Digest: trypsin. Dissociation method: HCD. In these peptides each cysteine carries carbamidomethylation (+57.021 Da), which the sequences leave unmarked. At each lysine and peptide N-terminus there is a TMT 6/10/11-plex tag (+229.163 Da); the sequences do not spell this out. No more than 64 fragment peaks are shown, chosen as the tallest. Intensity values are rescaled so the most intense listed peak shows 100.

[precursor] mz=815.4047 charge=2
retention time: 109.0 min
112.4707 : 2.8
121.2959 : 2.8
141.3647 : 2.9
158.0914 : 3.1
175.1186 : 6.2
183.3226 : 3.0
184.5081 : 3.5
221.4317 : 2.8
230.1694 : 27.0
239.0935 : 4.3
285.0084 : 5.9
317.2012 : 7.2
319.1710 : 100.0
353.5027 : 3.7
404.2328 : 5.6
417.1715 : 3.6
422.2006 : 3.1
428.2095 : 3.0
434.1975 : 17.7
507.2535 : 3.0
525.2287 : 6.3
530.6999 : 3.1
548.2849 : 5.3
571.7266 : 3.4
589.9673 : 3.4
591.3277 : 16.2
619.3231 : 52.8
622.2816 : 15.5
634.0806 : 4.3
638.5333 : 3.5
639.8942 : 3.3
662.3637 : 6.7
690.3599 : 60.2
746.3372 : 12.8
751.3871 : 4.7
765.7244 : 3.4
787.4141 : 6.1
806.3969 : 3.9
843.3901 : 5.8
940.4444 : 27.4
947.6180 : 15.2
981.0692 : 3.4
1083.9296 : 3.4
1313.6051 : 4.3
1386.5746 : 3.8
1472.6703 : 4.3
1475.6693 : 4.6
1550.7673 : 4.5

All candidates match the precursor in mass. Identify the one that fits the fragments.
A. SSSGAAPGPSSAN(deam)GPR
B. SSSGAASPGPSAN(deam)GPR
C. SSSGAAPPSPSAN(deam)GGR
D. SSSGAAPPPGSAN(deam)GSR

D
Matched b and y ions by option: 11 for A, 8 for B, 12 for C and 14 for D.

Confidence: 99%
Annotation:
m/z 175.1186: y1
m/z 319.1710: y3
m/z 434.1975: y4
m/z 746.3372: y8
m/z 843.3901: y9
m/z 422.2006: y9(2+)
m/z 940.4444: y10
m/z 1313.6051: y15
m/z 317.2012: b1
m/z 404.2328: b2
m/z 548.2849: b4
m/z 619.3231: b5
m/z 690.3599: b6
m/z 787.4141: b7
m/z 158.0914: y1-NH3
m/z 417.1715: y4-NH3
m/z 591.3277: a5
m/z 662.3637: a6
m/z 806.3969: precursor-H2O(2+)
m/z 507.2535: int(PPPGSA)
m/z 525.2287: int(PPGSAN(deam))
m/z 230.1694: intact tag